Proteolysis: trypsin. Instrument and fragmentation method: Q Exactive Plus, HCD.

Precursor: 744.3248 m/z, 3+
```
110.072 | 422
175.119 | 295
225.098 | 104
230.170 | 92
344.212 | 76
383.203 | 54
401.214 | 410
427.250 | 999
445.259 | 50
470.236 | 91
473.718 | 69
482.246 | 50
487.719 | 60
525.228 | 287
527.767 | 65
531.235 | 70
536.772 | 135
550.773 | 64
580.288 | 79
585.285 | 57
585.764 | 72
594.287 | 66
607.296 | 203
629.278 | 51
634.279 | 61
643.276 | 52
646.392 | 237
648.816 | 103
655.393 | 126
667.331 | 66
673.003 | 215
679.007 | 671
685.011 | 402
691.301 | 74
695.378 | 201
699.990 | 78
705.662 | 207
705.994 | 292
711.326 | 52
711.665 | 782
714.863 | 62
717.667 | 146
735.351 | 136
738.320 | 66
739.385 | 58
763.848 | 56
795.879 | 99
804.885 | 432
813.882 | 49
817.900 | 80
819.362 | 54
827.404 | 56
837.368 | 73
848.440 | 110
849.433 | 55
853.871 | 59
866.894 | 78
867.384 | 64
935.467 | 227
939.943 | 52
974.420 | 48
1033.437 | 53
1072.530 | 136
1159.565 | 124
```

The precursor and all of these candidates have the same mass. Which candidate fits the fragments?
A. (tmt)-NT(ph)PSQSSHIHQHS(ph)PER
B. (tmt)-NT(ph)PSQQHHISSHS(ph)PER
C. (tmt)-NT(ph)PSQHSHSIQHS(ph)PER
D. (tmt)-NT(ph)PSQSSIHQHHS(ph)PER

Which one? C, (tmt)-NT(ph)PSQHSHSIQHS(ph)PER. The matched b and y ions number 7 for A, 7 for B, 15 for C and 7 for D.

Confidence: confident
Assigned peaks: {"175.119": "y1", "401.214": "y3", "473.718": "y7^2", "1033.437": "y8", "585.764": "y9^2", "629.278": "y10^2", "853.871": "y14^2", "344.212": "b1", "525.228": "b2", "837.368": "b5", "974.420": "b6", "487.719": "b6^2", "531.235": "b7^2", "643.276": "b9^2", "763.848": "b11^2", "383.203": "y3-H2O", "470.236": "y4-H3PO4", "607.296": "y5-H3PO4", "735.351": "y6-H3PO4", "848.440": "y7-H3PO4", "935.467": "y8-H3PO4", "1072.530": "y9-H3PO4", "536.772": "y9-H3PO4^2", "1159.565": "y10-H3PO4", "580.288": "y10-H3PO4^2", "648.816": "y11-H3PO4^2", "804.885": "y14-H3PO4^2", "427.250": "b2-H3PO4", "691.301": "b4-H2O", "739.385": "b5-H3PO4", "819.362": "b5-H2O", "482.246": "b7-H3PO4^2", "550.773": "b8-H3PO4^2", "634.279": "b9-H2O^2", "714.863": "b11-H3PO4^2", "866.894": "b13-H3PO4^2", "594.287": "a3", "711.665": "precursor-H3PO4^3", "738.320": "precursor-H2O^3", "225.098": "internal HS", "110.072": "immonium H", "230.170": "intact tag"}